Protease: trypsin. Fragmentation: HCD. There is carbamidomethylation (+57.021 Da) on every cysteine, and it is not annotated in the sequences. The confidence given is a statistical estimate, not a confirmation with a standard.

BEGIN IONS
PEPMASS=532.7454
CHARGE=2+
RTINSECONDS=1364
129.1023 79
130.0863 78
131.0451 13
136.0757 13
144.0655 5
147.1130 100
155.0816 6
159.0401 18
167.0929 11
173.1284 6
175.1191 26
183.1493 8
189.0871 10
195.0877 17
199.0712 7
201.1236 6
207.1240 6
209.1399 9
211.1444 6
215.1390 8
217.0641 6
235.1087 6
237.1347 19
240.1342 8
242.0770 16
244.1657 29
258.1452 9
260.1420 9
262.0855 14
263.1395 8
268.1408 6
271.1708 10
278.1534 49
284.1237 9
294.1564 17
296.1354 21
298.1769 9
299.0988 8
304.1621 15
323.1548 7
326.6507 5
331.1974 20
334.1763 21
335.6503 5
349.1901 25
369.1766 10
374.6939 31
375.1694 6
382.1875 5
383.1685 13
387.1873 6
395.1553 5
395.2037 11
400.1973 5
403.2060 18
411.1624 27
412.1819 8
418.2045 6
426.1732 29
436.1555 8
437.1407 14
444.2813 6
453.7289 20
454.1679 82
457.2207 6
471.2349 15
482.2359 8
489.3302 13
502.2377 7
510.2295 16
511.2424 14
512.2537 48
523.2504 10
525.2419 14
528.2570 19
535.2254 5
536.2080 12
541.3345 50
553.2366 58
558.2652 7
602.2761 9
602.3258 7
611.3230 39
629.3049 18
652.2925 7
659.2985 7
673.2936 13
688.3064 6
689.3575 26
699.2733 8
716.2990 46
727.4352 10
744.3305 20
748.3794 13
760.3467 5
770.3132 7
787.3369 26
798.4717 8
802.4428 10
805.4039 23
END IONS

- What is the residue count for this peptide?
  The peptide has 9 residues.

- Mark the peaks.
  y1+ +K at 147.1130 | y2+ +M at 278.1534 | y3+ +A at 349.1901 | y4+ +Y at 512.2537 | y5+ +V at 611.3230 | y6+ +H at 748.3794 | y6++ at 374.6939 | y7+ +G at 805.4039 | y7++ at 403.2060 | y8++ +T at 453.7289 | b1+ +[+43.0058]-D at 159.0401 | b4+ +TGH at 454.1679 | b5+ +V at 553.2366 | b6+ +Y at 716.2990 | b7+ +A at 787.3369 | y1-H2O+ at 129.1023 | y1-NH3+ at 130.0863 | y2-H2O+ at 260.1420 | b2-H2O+ at 242.0770 | b3-H2O+ at 299.0988 | b4-H2O+ at 436.1555 | b5-H2O+ at 535.2254 | a1+ at 131.0451 | a4+ at 426.1732 | a5+ at 525.2419 | a6+ at 688.3064 | internal-GH-CO at 167.0929 | internal-GH at 195.0877 | internal-HV-CO at 209.1399 | internal-YA at 235.1087 | internal-HV at 237.1347 | internal-VY at 263.1395 | internal-GHV at 294.1564 | internal-TGH at 296.1354 | internal-VYA at 334.1763 | internal-TGHV at 395.2037 | internal-HVY at 400.1973 | internal-GHVY at 457.2207 | internal-HVYA at 471.2349 | imm. Y at 136.0757

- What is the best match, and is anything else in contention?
  [+43.0058]-DTGHVYAMK
Estimated confidence: 0.99
Other possibilities: n/a